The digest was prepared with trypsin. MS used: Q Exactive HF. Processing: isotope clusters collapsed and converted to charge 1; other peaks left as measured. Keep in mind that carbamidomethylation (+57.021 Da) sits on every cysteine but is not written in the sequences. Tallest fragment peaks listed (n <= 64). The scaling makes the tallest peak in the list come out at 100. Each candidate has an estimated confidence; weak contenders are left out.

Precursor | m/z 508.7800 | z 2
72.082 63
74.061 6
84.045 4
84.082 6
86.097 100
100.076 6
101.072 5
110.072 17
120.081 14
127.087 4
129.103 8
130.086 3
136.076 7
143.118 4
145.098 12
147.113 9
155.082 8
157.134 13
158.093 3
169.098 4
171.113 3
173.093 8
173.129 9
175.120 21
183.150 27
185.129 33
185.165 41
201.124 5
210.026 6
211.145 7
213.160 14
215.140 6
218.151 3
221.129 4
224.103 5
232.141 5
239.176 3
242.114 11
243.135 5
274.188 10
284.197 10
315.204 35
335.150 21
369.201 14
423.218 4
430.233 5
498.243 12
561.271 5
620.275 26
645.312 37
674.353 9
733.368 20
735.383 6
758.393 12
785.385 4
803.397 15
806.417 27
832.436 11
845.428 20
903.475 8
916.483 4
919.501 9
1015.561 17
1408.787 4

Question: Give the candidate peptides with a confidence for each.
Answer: {"IAVIGLDCR": 0.90}

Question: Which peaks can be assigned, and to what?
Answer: imm V 72.082, imm L/I 86.097, a2 157.134, y1-NH3 158.093, y1 175.120, b2 185.129, b3 284.197, y2 335.150, y6 733.368, y7 832.436, y8 903.475
Likely also present: VLELMDPAK, 2+, precursor 508.28. Ions: y1 147.113, b2 213.160, y2 218.151, y3 315.204, y4 430.233, y5 561.271, y6 674.353, y7 803.397, y8 916.483